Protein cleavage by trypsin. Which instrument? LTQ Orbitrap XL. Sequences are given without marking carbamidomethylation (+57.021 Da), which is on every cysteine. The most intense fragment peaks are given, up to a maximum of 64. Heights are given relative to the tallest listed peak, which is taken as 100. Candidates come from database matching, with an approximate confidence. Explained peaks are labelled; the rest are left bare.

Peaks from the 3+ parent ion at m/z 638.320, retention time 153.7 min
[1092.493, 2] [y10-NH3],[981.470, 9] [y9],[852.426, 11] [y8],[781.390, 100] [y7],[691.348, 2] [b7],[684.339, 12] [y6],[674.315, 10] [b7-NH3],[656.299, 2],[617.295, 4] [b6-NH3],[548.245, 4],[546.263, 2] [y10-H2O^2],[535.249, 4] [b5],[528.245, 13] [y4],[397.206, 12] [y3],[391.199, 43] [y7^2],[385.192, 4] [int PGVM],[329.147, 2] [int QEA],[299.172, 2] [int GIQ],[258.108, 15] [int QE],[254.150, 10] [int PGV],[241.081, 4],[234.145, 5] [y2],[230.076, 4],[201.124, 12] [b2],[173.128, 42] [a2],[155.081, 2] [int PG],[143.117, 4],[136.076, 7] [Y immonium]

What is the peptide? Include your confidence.
SLGNYVGIQEAPGVMYSK
Probability: 0.99
Could also be: -

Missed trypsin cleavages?
Zero missed sites.

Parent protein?
Tyrosine--tRNA ligase (tyrS, Q88QQ2), residues 230 to 247.

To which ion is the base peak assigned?
m/z 781.390 is identified as y7, representing the last 7 residues (PGVMYSK), charge 1+.